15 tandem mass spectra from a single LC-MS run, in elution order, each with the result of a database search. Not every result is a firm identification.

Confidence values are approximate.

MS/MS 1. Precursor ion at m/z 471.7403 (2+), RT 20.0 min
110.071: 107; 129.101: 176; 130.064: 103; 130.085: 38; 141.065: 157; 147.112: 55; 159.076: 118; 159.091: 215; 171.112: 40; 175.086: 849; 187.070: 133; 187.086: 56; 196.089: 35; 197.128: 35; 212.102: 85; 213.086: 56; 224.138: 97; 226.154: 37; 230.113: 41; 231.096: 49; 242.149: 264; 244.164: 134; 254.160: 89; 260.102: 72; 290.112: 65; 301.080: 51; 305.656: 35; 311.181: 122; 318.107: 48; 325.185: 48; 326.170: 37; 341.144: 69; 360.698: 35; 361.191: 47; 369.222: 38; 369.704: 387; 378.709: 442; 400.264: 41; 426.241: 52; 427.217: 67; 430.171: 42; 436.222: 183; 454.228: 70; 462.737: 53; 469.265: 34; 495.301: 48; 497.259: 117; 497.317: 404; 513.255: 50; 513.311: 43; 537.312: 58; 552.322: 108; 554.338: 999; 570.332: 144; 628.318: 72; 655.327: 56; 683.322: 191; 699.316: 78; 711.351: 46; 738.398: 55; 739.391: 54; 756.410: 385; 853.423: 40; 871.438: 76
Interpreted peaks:
147.112	y1 +K
244.164	y2 +P
400.264	y3 +R
497.317	y4 +P
554.338	y5 +G
756.410	y6 +W(ox)
378.709	y6^2
871.438	y7 +D
436.222	y7^2
187.070	b2 +AD
699.316	b6
129.101	y1-H2O
130.085	y1-NH3
226.154	y2-H2O
537.312	y5-NH3
739.391	y6-NH3
853.423	y7-H2O
427.217	y7-H2O^2
159.076	a2
462.737	precursor-H2O^2
254.160	internal PR
260.102	internal W(ox)G
290.112	internal DW(ox)-CO
311.181	internal GPR
318.107	internal DW(ox)
513.255	internal W(ox)GPR
159.091	immonium W
Candidate sequences:
- ADW(ox)GPRPK, 70%
- ADWGP(ox)RPK, 5%
The fragments leave the site open.
Observed mass: 941.466 Da

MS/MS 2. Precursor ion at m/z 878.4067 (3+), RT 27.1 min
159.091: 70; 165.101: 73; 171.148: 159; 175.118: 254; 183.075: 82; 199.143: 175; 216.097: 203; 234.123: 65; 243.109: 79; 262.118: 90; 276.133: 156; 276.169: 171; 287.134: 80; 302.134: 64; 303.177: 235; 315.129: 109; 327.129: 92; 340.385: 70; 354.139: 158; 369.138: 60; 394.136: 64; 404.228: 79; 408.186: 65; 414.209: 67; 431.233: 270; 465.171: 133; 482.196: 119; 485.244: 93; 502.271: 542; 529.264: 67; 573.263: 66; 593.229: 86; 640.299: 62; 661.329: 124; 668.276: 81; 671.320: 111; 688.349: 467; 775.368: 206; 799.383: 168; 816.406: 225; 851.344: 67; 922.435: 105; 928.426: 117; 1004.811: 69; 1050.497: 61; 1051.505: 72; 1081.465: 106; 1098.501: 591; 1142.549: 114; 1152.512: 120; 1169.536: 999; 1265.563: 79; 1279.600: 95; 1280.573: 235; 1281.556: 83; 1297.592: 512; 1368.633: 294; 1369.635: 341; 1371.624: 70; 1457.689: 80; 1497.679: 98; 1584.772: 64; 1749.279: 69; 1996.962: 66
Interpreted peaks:
175.118	y1 +R
303.177	y2 +Q
431.233	y3 +Q
502.271	y4 +A
688.349	y5 +W
816.406	y6 +Q
1098.501	y9 +N(-nh3)GQ
1169.536	y10 +A
1297.592	y11 +Q
1368.633	y12 +A
276.169	b2 +FK
404.228	b3 +Q
661.329	b6 +DAA
775.368	b7 +N
922.435	b8 +F
1050.497	b9 +Q
414.209	y3-NH3
485.244	y4-NH3
671.320	y5-NH3
799.383	y6-NH3
1152.512	y10-NH3
1280.573	y11-NH3
573.263	b5-NH3
287.134	b5-NH3^2
216.097	internal QS
234.123	internal NF-CO
262.118	internal NF
276.133	internal FQ
315.129	internal QDA
354.139	internal QAN(-nh3)G
159.091	immonium W
1051.505	b9 iso1
1369.635	y12 iso1
Candidate sequences:
- FKQDAANFQSQAQAN(-nh3)GQQWAQQR, 60%
- FKQDAANFQSQAQANGQ(-nh3)QWAQQR, 10%
The fragments leave the site open.
Observed mass: 2632.198 Da

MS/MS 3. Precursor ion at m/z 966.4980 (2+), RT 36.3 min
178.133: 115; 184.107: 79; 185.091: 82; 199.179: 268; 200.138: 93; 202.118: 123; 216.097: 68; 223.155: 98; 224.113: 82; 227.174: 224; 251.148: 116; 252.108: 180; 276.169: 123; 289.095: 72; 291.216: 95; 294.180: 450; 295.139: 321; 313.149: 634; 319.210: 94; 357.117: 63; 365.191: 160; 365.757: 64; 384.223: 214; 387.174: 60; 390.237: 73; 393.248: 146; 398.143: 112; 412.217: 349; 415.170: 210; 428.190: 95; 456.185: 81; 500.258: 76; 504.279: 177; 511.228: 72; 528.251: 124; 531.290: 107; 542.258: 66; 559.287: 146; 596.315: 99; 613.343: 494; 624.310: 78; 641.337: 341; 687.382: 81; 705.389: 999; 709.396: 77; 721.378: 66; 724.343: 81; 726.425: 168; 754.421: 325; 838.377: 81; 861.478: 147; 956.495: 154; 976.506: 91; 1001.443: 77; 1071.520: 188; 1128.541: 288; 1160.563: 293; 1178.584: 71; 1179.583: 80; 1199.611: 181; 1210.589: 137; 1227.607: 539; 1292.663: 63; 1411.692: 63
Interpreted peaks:
294.180	y2 +FK
393.248	y3 +V
705.389	y6 +PSQ
861.478	y8 +GV
976.506	y9 +D
1178.584	y10 +W(ox)
227.174	b2 +IL
390.237	b3 +Y
504.279	b4 +N
641.337	b5 +H
754.421	b6 +L
956.495	b7 +W(ox)
1071.520	b8 +D
1128.541	b9 +G
1227.607	b10 +V
1411.692	b12 +PS
276.169	y2-H2O
687.382	y6-H2O
1160.563	y10-H2O
624.310	b5-NH3
1210.589	b10-NH3
199.179	a2
613.343	a5
726.425	a6
1199.611	a10
185.091	internal PS
216.097	internal SQ
223.155	internal HL-CO
224.113	internal NH-CO
251.148	internal HL
252.108	internal NH
295.139	internal PSQ-H2O
313.149	internal PSQ
365.191	internal NHL
412.217	internal VPSQ
415.170	internal YNH
528.251	internal LYNH
559.287	internal PSQVF
1179.583	y10 iso1
Candidate sequences:
- ILYNHLW(ox)DGVPSQVFK, 90%
Formula: C92H134N22O24
Theoretical neutral mass: 1930.9941 Da
Source protein: Aconitate hydratase A (Fjoh_1952, A5FII8)
Organism: Flavobacterium johnsoniae
Observed mass: 1930.981 Da
Residues whose order the peaks leave open: P11-S12, F15-K16

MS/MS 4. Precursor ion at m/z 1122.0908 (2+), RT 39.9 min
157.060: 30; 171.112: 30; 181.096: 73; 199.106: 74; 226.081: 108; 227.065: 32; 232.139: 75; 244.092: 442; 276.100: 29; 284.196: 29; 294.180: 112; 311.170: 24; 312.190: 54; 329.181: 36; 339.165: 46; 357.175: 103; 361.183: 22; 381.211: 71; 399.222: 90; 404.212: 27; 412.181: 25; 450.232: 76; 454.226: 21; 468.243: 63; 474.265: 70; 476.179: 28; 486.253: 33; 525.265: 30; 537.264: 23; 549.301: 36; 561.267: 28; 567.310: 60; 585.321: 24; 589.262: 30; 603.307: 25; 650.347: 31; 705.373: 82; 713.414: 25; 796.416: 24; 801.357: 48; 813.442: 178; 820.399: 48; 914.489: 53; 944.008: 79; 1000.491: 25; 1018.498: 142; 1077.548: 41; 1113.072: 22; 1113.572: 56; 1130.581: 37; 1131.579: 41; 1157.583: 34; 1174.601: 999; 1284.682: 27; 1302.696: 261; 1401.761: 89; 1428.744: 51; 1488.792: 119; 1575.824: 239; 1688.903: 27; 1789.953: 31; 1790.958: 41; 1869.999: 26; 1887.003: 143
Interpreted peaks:
232.139	y2 +GR
361.183	y3 +E
474.265	y4 +L
603.307	y5 +E
813.442	y7 +PL
914.489	y8 +T
1077.548	y9 +Y
1174.601	y10 +P
1302.696	y11 +K
1401.761	y12 +V
1488.792	y13 +S
1575.824	y14 +S
1688.903	y15 +I
1789.953	y16 +T
1887.003	y17 +P
944.008	y17^2
244.092	b2 +(ac)-SN
357.175	b3 +I
454.226	b4 +P
796.416	y7-NH3
1157.583	y10-NH3
1284.682	y11-H2O
1869.999	y17-NH3
226.081	b2-H2O
227.065	b2-NH3
339.165	b3-H2O
537.264	b5-H2O
650.347	b6-H2O
329.181	a3
1113.572	precursor-NH3^2
171.112	internal PT-CO
181.096	internal PT-H2O
199.106	internal PT
294.180	internal IPT-H2O
312.190	internal IPT
399.222	internal PTIS
486.253	internal PTISS
585.321	internal PTISSV
1790.958	y16 iso1
Candidate sequences:
- (ac)-SNIPTISSVKPYTPLELEGR, 85%
Formula: C100H163N25O33
Theoretical neutral mass: 2242.1845 Da
Source protein: cytochrome-c oxidase (Fjoh_2537, A5FGW0)
Organism: Flavobacterium johnsoniae
Observed mass: 2242.167 Da
Residues whose order the peaks leave open: S1-N2, P14-L15, G19-R20

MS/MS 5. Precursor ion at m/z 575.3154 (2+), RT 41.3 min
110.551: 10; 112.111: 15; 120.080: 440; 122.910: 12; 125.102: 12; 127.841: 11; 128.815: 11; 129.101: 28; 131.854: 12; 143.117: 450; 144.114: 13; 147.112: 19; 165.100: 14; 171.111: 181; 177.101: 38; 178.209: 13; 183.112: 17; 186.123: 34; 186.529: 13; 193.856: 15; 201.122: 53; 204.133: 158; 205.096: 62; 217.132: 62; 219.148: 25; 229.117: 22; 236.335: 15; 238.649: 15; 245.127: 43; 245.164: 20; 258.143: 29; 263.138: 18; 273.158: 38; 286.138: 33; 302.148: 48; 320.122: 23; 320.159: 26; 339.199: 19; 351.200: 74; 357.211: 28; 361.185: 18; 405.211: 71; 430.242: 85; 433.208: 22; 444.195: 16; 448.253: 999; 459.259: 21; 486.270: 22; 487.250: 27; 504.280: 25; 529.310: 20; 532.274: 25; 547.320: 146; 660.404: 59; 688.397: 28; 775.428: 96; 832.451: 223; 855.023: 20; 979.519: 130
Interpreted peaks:
147.112	y1 +K
204.133	y2 +G
351.200	y3 +F
448.253	y4 +P
547.320	y5 +V
660.404	y6 +L
775.428	y7 +N(deam)
832.451	y8 +G
979.519	y9 +F
171.111	b2 +AV
129.101	y1-H2O
186.123	y2-H2O
430.242	y4-H2O
143.117	a2
177.101	internal FG-CO
201.122	internal N(deam)L-CO
205.096	internal FG
217.132	internal PF-CO
229.117	internal N(deam)L
245.127	internal PF
286.138	internal GN(deam)L
302.148	internal PFG
320.122	internal FGN(deam)
433.208	internal FGN(deam)L
120.080	immonium F
Candidate sequences:
- AVFGN(deam)LVPFGK, 99%
Formula: C56H84N12O14
Theoretical neutral mass: 1148.6230 Da
Source protein: DUF2911 domain-containing protein (Fjoh_2778, A5FG64)
Organism: Flavobacterium johnsoniae
Observed mass: 1148.616 Da
Residues whose order the peaks leave open: A1-V2

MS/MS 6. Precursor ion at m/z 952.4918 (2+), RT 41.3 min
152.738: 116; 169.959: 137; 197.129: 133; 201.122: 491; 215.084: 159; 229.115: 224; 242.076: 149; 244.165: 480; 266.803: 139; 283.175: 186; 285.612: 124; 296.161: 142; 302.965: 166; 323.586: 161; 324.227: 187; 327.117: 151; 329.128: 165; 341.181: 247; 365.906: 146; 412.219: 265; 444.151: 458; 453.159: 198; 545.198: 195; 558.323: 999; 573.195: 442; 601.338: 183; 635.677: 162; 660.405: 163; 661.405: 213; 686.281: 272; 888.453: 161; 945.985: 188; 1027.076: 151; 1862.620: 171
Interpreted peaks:
558.323	y5
215.084	b2 +(+26)-MG
329.128	b3 +N
444.151	b4 +D
573.195	b5 +E
686.281	b6 +I
601.338	y11-NH3^2
545.198	a5
283.175	internal PGK
324.227	internal LIP
412.219	internal PGKE
Candidate sequences:
- (+26)-MGNDEIVFTSLIPGKEK, 40%
Observed mass: 1902.969 Da

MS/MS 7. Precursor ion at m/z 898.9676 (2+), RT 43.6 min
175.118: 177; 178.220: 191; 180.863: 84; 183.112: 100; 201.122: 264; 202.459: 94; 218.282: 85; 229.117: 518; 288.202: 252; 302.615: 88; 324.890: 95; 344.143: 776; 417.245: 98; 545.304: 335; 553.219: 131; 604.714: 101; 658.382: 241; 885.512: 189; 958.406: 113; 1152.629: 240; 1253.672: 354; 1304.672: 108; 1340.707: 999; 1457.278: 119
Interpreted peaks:
175.118	y1 +R
288.202	y2 +I
417.245	y3 +E
545.304	y4 +Q
658.382	y5 +I
885.512	y7 +NL
1152.629	y10 +D(-h2o)GL
1253.672	y11 +T
1340.707	y12 +S
229.117	b2 +LD
344.143	b3 +D
201.122	a2
Candidate sequences:
- LDDISTD(-h2o)GLNLIQEIR, 85%
Formula: C77H129N21O28
Theoretical neutral mass: 1795.9316 Da
Source protein: Probable transaldolase (tal, A5FB46)
Organism: Flavobacterium johnsoniae
Observed mass: 1795.921 Da
Residues whose order the peaks leave open: L1-D2, D7-L9, N10-L11

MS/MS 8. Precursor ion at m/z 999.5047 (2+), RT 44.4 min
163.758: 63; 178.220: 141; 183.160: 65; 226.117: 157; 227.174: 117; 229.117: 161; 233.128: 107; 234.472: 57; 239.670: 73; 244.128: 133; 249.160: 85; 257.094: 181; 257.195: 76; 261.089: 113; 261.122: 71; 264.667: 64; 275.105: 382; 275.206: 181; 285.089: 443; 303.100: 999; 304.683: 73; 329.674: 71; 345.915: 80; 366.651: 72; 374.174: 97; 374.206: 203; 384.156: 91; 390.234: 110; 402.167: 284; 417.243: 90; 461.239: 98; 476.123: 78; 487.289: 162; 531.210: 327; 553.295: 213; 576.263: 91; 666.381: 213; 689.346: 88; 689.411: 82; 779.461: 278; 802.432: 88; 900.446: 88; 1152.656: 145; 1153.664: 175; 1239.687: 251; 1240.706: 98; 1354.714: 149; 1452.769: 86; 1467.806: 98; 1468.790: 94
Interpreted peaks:
275.206	y2 +KK
390.234	y3 +D
553.295	y4 +Y
666.381	y5 +L
779.461	y6 +L
1152.656	y9 +PYI
1239.687	y10 +S
1354.714	y11 +D
1467.806	y12 +L
303.100	b2 +(+26)-M(ox)E
402.167	b3 +V
531.210	b4 +E
257.195	y2-H2O
285.089	b2-H2O
384.156	b3-H2O
275.105	a2
374.174	a3
227.174	internal IL
229.117	internal EV
233.128	internal PY-CO
244.128	internal DK
261.122	internal PY
374.206	internal PYI
461.239	internal SPYI
487.289	internal PYIL
1153.664	y9 iso1
Candidate sequences:
- (+26)-M(ox)EVELDSPYILLYDKK, 85%
Theoretical neutral mass: 1997.0067 Da
Source protein: Chaperonin GroEL (groEL, A5FIV1)
Organism: Flavobacterium johnsoniae
Observed mass: 1996.995 Da
Residues whose order the peaks leave open: M1-E2, P8-I10

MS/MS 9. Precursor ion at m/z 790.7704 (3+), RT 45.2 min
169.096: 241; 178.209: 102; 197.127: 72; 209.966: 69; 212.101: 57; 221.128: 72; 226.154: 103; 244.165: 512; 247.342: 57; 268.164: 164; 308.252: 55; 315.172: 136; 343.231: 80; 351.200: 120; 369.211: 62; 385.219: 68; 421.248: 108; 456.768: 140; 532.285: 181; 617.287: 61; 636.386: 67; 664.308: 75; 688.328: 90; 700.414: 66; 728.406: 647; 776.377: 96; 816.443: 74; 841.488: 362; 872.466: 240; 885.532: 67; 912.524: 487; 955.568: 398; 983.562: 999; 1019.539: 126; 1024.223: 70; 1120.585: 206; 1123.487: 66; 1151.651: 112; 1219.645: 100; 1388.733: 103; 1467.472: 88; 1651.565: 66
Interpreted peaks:
244.165	y2 +PK
343.231	y3 +V
700.414	y6 +ITE(me)
872.466	y8 +GD
1019.539	y9 +F
1120.585	y10 +T
1219.645	y11 +V
385.219	b3 +RLD
532.285	b4 +F
315.172	b5^2 +P
728.406	b6 +V
841.488	b7 +L
421.248	b7^2
912.524	b8 +A
456.768	b8^2
983.562	b9 +A
1151.651	b11 +PA
226.154	y2-H2O
955.568	a9
169.096	internal AP
197.127	internal PV
268.164	internal PAV
369.211	internal PAVT
Candidate sequences:
- RLDFPVLAAPAVTFGDITE(me)VPK, 85%
Formula: C111H176N26O31
Theoretical neutral mass: 2369.2995 Da
Source protein: RagB/SusD domain protein (Fjoh_0404, A5FMX2)
Organism: Flavobacterium johnsoniae
Observed mass: 2369.289 Da
Residues whose order the peaks leave open: R1-D3, P10-A11, G15-D16, I17-E19, P21-K22

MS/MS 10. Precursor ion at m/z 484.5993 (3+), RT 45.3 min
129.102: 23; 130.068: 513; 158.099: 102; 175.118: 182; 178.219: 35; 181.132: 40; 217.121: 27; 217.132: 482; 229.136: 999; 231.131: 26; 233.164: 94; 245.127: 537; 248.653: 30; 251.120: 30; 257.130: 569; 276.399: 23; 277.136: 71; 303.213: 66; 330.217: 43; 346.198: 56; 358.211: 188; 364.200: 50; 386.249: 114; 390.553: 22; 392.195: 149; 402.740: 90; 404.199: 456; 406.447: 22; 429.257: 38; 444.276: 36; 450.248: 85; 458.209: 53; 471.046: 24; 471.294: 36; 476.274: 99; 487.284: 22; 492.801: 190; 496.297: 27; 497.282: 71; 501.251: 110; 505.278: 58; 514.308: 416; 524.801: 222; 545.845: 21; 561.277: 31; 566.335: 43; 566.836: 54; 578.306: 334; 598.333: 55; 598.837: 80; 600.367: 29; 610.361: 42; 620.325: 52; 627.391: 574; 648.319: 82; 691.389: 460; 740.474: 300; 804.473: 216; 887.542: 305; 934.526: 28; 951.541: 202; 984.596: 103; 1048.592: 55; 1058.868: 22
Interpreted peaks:
175.118	y1 +R
303.213	y2 +K
450.248	y3 +M(ox)
578.306	y4 +Q
691.389	y5 +I
346.198	y5^2
804.473	y6 +I
402.740	y6^2
951.541	y7 +F
476.274	y7^2
1048.592	y8 +P
524.801	y8^2
598.333	y9^2 +F
257.130	b2 +(+26)-VM
404.199	b3 +F
501.251	b4 +P
648.319	b5 +F
386.249	y3-CH4SO
514.308	y4-CH4SO
561.277	y4-NH3
627.391	y5-CH4SO
740.474	y6-CH4SO
887.542	y7-CH4SO
444.276	y7-CH4SO^2
984.596	y8-CH4SO
492.801	y8-CH4SO^2
566.335	y9-CH4SO^2
229.136	a2
620.325	a5
217.132	internal FP-CO
245.127	internal FP
358.211	internal PFI
392.195	internal FPF
471.294	internal PFII
505.278	internal FPFI
566.836	y9-CH4SO^2 iso1
598.837	y9^2 iso1
Candidate sequences:
- (+26)-VMFPFIIQM(ox)KR, 90%
Theoretical neutral mass: 1450.7829 Da
Source protein: Hemerythrin HHE cation binding domain protein (Fjoh_4057, A5FCK3)
Organism: Flavobacterium johnsoniae
Observed mass: 1450.776 Da
Residues whose order the peaks leave open: V1-M2

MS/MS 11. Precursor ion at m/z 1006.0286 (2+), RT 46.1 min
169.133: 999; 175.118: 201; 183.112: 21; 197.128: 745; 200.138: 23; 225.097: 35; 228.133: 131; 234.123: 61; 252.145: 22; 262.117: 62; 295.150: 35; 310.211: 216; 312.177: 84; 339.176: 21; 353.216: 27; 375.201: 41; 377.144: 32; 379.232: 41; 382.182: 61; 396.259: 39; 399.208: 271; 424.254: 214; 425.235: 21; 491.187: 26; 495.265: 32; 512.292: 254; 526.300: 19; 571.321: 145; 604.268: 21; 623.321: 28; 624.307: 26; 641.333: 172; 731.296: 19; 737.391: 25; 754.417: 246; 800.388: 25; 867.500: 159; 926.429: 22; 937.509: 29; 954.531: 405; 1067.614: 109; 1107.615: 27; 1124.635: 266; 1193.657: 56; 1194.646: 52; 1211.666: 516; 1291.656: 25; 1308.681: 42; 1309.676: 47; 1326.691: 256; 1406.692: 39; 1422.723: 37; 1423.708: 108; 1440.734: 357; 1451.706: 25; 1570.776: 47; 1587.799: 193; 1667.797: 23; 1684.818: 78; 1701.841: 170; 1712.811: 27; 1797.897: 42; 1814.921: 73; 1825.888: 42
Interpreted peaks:
175.118	y1 +R
312.177	y2 +H
399.208	y3 +S
512.292	y4 +I
641.333	y5 +E
754.417	y6 +L
867.500	y7 +I
954.531	y8 +S
1067.614	y9 +L
1124.635	y10 +G
1211.666	y11 +S
1326.691	y12 +D
1440.734	y13 +N
1587.799	y14 +F
1701.841	y15 +N
1814.921	y16 +L
197.128	b2 +(+26)-AV
310.211	b3 +L
424.254	b4 +N
571.321	b5 +F
800.388	b7 +ND
295.150	y2-NH3
382.182	y3-NH3
495.265	y4-NH3
623.321	y5-H2O
624.307	y5-NH3
737.391	y6-NH3
937.509	y8-NH3
1107.615	y10-NH3
1193.657	y11-H2O
1194.646	y11-NH3
1308.681	y12-H2O
1309.676	y12-NH3
1422.723	y13-H2O
1423.708	y13-NH3
1570.776	y14-NH3
1684.818	y15-NH3
1797.897	y16-NH3
926.429	b9-H2O
169.133	a2
396.259	a4
200.138	internal LN-CO
225.097	internal SH
228.133	internal LN
234.123	internal NF-CO
262.117	internal NF
375.201	internal LNF
377.144	internal FND
491.187	internal NFND
Candidate sequences:
- (+26)-AVLNFNDSGLSILEISHR, 90%
Theoretical neutral mass: 2010.0534 Da
Source protein: Phosphoserine aminotransferase (serC, A5FH28)
Organism: Flavobacterium johnsoniae
Observed mass: 2010.043 Da
Residues whose order the peaks leave open: A1-V2

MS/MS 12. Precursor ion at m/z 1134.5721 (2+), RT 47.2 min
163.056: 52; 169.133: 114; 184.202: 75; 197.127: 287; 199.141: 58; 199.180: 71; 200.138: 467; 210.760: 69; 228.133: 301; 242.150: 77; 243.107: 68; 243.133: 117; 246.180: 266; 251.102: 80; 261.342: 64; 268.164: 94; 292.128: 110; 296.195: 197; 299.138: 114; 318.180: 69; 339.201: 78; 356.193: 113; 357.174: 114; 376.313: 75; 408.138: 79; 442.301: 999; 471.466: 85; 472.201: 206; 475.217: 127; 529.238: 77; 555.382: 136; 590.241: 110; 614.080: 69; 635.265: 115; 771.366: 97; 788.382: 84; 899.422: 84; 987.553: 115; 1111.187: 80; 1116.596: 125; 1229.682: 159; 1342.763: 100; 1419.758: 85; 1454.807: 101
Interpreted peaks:
246.180	y2 +VK
442.301	y4 +PV
555.382	y5 +L
987.553	y8 +W(kyn)NQ
1116.596	y9 +E
1229.682	y10 +L
1342.763	y11 +I
228.133	b2 +NL
357.174	b3 +E
472.201	b4 +D
635.265	b5 +Y
200.138	a2
169.133	internal PV-CO
197.127	internal PV
199.141	internal VV
242.150	internal QI
243.107	internal NQ
243.133	internal LE
292.128	internal YQ
296.195	internal PVV
339.201	internal QLP
356.193	internal NQL
408.138	internal EDY
Candidate sequences:
- NLEDYYQILEW(kyn)NQLPVVK, 85%
Formula: C105H158N24O32
Theoretical neutral mass: 2267.1474 Da
Source protein: Coproporphyrinogen-III oxidase (Fjoh_2542, A5FGU6)
Organism: Flavobacterium johnsoniae
Observed mass: 2267.130 Da
Residues whose order the peaks leave open: N1-L2, Y6-Q7, W11-Q13, P15-V16, V17-K18

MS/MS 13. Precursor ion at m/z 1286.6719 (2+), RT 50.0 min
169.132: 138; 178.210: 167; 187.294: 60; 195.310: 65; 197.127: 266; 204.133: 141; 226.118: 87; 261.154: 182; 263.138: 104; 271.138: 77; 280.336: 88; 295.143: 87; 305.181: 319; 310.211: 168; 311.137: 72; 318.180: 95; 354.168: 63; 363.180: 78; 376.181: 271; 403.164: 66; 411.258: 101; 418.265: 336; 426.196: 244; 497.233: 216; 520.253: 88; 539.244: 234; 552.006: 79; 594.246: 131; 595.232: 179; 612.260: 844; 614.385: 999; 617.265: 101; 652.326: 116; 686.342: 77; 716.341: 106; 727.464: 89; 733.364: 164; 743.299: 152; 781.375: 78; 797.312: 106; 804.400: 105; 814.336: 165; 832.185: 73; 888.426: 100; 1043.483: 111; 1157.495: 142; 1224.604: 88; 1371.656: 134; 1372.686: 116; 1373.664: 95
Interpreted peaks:
204.133	y2 +GK
305.181	y3 +T
418.265	y4 +I
614.385	y6 +PV
727.464	y7 +I
520.253	b3 +(ac)-KYW
733.364	b5 +NV
804.400	b6 +A
1224.604	b10
1371.656	b11 +F
686.342	b11^2
617.265	b4-NH3
716.341	b5-NH3
271.138	internal QAA
310.211	internal IPV
411.258	internal PVIT
Candidate sequences:
- (ac)-KYWNVAGSLYFFGQAAIPVITGK, 25%
Observed mass: 2571.329 Da

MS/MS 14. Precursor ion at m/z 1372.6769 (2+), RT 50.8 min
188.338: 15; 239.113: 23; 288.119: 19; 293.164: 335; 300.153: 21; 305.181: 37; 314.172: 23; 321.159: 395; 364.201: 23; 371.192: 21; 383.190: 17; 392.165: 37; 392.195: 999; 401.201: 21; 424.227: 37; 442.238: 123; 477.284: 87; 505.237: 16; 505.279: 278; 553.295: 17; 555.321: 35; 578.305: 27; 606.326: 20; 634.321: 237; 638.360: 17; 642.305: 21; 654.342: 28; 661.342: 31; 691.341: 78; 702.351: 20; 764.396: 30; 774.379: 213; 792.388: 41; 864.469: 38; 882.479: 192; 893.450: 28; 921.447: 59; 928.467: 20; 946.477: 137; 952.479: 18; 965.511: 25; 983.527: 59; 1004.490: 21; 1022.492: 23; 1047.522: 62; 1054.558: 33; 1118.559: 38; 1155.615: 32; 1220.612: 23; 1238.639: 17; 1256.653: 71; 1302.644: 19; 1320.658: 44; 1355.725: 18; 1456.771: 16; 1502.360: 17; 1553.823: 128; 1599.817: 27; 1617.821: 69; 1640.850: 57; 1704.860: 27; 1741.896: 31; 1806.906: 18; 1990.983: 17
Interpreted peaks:
305.181	y3 +TGK
442.238	y4 +H
555.321	y5 +I
702.351	y6 +M(ox)
946.477	y8 +PF
1047.522	y9 +T
1118.559	y10 +A
1320.658	y12 +TT
1617.821	y15 +PTV
1704.860	y16 +S
321.159	b2 +(+26)-FF
392.195	b3 +A
505.279	b4 +L
634.321	b5 +E
691.341	b6 +G
792.388	b7 +T
424.227	y4-H2O
638.360	y6-CH4SO
882.479	y8-CH4SO
928.467	y8-H2O
983.527	y9-CH4SO
1054.558	y10-CH4SO
1155.615	y11-CH4SO
1256.653	y12-CH4SO
1302.644	y12-H2O
1355.725	y13-CH4SO
1456.771	y14-CH4SO
1553.823	y15-CH4SO
1599.817	y15-H2O
1640.850	y16-CH4SO
1741.896	y17-CH4SO
774.379	b7-H2O
921.447	b8-H2O
1022.492	b9-H2O
293.164	a2
364.201	a3
477.284	a4
606.326	a5
764.396	a7
239.113	internal HT
288.119	internal EGT
300.153	internal LEG
314.172	internal ALE
371.192	internal ALEG
401.201	internal LEGT
642.305	internal PFM(ox)IH
Candidate sequences:
- (+26)-FFALEGTFTSPTVTTATPFM(ox)IHTGK, 90%
Theoretical neutral mass: 2743.3567 Da
Source protein: Hypothetical lipoprotein (Fjoh_5006, A5F9W8)
Organism: Flavobacterium johnsoniae
Observed mass: 2743.339 Da
Residues whose order the peaks leave open: F1-F2, F8-T9, P11-V13, P18-F19, T23-K25

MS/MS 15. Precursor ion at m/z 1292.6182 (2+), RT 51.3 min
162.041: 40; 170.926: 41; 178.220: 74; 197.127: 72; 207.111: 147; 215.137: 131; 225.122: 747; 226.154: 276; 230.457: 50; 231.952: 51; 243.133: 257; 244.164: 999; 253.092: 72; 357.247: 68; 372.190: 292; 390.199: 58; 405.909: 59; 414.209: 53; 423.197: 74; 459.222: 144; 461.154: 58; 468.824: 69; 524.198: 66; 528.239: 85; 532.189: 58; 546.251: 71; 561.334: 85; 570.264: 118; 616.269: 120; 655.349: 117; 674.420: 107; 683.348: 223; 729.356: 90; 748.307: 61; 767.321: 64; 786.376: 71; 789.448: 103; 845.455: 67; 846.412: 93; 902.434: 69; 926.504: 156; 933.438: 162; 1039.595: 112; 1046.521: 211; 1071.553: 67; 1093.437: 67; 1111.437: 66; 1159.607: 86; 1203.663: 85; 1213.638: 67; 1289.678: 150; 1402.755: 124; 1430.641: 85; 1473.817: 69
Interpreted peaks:
244.164	y2 +PK
357.247	y3 +I
561.334	y5 +GF
674.420	y6 +L
789.448	y7 +D
926.504	y8 +H
1039.595	y9 +L
1289.678	y11 +SY
1402.755	y12 +L
1473.817	y13 +A
243.133	b2 +(ac)-IS
390.199	b3 +F
1111.437	b10
226.154	y2-H2O
225.122	b2-H2O
372.190	b3-H2O
459.222	b4-H2O
546.251	b5-H2O
748.307	b7-H2O
1093.437	b10-H2O
215.137	a2
253.092	internal HD
414.209	internal YLH
423.197	internal HDLG
Candidate sequences:
- (ac)-ISFSSSDEDTALSYLHDLGFIPK, 90%
Formula: C117H174N26O40
Theoretical neutral mass: 2583.2381 Da
Source protein: Sulfite reductase (Ferredoxin) (Fjoh_1504, A5FJT6)
Organism: Flavobacterium johnsoniae
Observed mass: 2583.222 Da
Residues whose order the peaks leave open: I1-S2, S4-T10, S13-Y14, G19-F20, P22-K23

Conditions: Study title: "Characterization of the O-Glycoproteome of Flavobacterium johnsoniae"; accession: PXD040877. The material is from Flavobacterium johnsoniae UW101. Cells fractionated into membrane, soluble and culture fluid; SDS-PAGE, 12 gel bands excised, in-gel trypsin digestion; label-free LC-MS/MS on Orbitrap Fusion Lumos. Sample details: strain: UW101; material: soluble fraction; extract: SDS-PAGE gel bands, trypsin digest. The digest was prepared with trypsin. Tandem mass spectra were obtained on Orbitrap Fusion Lumos.